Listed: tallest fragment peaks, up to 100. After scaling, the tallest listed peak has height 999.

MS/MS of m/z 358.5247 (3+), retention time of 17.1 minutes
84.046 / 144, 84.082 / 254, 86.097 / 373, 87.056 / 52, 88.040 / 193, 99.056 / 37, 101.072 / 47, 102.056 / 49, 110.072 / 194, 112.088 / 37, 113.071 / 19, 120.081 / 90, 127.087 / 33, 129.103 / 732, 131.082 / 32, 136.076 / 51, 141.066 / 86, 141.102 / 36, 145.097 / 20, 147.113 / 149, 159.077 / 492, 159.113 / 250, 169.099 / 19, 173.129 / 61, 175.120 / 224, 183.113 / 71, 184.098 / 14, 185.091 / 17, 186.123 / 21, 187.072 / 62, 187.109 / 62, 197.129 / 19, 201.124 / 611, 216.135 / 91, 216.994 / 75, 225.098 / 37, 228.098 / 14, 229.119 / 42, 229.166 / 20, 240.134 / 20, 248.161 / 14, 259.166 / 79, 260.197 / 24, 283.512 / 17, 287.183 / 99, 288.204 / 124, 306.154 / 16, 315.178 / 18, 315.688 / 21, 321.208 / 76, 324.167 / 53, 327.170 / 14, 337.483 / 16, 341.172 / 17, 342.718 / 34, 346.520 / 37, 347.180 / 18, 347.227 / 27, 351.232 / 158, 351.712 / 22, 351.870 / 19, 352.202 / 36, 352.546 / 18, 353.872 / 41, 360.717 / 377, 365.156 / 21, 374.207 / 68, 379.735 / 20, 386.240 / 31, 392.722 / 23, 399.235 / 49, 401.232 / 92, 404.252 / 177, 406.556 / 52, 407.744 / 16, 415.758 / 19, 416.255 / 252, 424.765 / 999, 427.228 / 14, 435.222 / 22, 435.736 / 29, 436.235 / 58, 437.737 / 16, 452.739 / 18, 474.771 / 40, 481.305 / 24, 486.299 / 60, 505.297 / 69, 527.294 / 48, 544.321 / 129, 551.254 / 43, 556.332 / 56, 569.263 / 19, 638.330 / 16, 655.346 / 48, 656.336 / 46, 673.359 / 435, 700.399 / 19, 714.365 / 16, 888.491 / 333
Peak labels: 147.113 y1 +K, 260.197 y2 +L, 347.227 y3 +S, 404.252 y4 +G, 505.297 y5 +T, 187.109 b2 +SV, 324.167 b3 +H, 569.263 b6 +SGT, 129.103 y1-H2O, 386.240 y4-H2O, 435.222 y9-H2O(2+), 169.099 b2-H2O, 306.154 b3-H2O, 551.254 b6-H2O, 159.113 a2, 84.082 immonium K-NH3, 86.097 immonium L/I, 110.072 immonium H
Suggested sequence: SVHSGTTGSLK - firm
Mods: none | Chemical formula: C44H76N14O17 | Theoretical neutral mass: 1072.5513 Da | Precursor error: +0.9 ppm | Species: Homo sapiens | Measured neutral mass: 1072.552 Da

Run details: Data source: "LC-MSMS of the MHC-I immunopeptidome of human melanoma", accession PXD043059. The sample under study is from Homo sapiens. Sample details: extract: MHC class I immunoprecipitated peptides. Which protease was used? None; the peptides were measured undigested. Run on orbitrap.